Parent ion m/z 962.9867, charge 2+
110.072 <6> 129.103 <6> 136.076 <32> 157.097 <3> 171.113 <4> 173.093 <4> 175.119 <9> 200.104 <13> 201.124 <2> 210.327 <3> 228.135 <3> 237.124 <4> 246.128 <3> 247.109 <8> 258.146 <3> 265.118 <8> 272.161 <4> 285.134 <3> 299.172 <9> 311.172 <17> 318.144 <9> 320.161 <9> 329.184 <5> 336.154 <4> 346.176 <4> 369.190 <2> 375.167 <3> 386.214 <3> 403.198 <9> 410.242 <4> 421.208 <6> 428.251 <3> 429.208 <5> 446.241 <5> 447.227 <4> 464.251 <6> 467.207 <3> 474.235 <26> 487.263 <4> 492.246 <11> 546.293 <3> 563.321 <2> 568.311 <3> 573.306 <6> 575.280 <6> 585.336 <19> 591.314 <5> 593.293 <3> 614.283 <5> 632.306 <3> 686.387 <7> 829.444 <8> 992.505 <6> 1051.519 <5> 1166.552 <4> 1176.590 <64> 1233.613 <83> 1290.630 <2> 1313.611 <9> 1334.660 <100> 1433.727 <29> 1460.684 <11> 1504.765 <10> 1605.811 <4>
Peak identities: 129.103 [a_2+], 136.076 [immonium Y], 157.097 [b_2+], 171.113 [internal AV], 173.093 [internal TA], 175.119 [y_1+], 201.124 [internal VT], 237.124 [internal YT-CO], 247.109 [internal YT-H2O], 258.146 [internal VTG], 265.118 [internal YT], 272.161 [internal TAV], 318.144 [internal YTA-H2O], 320.161 [b_3+], 329.184 [internal AVTG], 336.154 [internal YTA], 403.198 [b_4-H2O+], 421.208 [b_4+], 464.251 [a_5+], 474.235 [b_5-H2O+], 492.246 [b_5+], 563.321 [a_6+], 568.311 [y_5-NH3+], 573.306 [b_6-H2O+], 585.336 [y_5+], 591.314 [b_6+], 686.387 [y_6+], 829.444 [y_7+], 992.505 [y_8+], 1176.590 [y_10+], 1233.613 [y_11+], 1334.660 [y_12+], 1433.727 [y_13+], 1504.765 [y_14+], 1605.811 [y_15+]
Likeliest peptide: GVYTAVTGPSYE(+14.02)TPAE(+14.02)VR (very likely, 90%)
PTMs: methylation on E12 and methylation on E16; Calculated mass: 1923.9578 Da; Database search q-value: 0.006; Protein match: Purine nucleoside phosphorylase 1 (punA, P46354); Position in protein: 180-197; Taxon: Bacillus subtilis; Measured neutral mass: 1923.959 Da; Order not fixed by the main ion series: G1-V2, P9-S10, P14-V17

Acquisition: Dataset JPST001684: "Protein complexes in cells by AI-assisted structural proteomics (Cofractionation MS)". The sample comes from Bacillus subtilis subsp. subtilis str. 168. Recorded for this sample: strain: 168. The digest was prepared with trypsin. The spectra were recorded on Q Exactive.